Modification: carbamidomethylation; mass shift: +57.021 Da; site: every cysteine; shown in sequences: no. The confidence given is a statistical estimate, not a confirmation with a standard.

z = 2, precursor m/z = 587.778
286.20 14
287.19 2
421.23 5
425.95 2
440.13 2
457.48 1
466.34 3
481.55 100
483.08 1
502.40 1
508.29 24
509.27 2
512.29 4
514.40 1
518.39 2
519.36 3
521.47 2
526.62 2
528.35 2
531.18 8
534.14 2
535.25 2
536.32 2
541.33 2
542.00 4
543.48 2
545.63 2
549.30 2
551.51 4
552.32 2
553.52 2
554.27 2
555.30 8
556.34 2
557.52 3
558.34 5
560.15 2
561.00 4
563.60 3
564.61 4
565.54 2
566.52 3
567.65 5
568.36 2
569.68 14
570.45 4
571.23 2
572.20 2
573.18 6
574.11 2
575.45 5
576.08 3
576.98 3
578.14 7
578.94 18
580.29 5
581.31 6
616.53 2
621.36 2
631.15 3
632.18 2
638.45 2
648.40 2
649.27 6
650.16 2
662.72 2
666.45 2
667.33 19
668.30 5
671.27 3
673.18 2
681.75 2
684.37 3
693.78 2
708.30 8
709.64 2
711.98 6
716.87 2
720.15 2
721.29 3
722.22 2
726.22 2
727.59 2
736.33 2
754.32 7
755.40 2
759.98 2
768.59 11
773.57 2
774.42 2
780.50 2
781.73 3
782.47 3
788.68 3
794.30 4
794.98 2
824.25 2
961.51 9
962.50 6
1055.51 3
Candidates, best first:
* DSTYSLSSTLT (confidence 0.99)
PTMs: none | Elemental formula: C49H79N11O22 | Bond coverage: 5 of 10 | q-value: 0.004 | Measured neutral mass: 1173.541 Da | Termini: one end was not made by the enzyme | Residues whose order the peaks leave open: D1-Y4, S8-L10
Annotated peaks: b3-H2O 286.20 | y4 421.23 | y5 508.29 | y5 13C 509.27 | precursor-H2O^2+ 578.94 | y6 621.36 | b6-H2O 649.27 | b6-H2O 13C 650.16 | b6 667.33 | b6 13C 668.30 | y7 708.30 | b7-H2O 736.33 | b7 754.32 | b7 13C 755.40 | b10 1055.51

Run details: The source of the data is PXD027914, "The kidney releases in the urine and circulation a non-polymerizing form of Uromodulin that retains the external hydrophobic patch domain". Sample source (organism): Homo sapiens. Sample details: method: Orbitrap Fusion Lumos, trypsin digest, CID. Proteolysis: trypsin. Spectra were acquired by CID fragmentation. Fragment masses are of low resolution, good to about 0.5 m/z.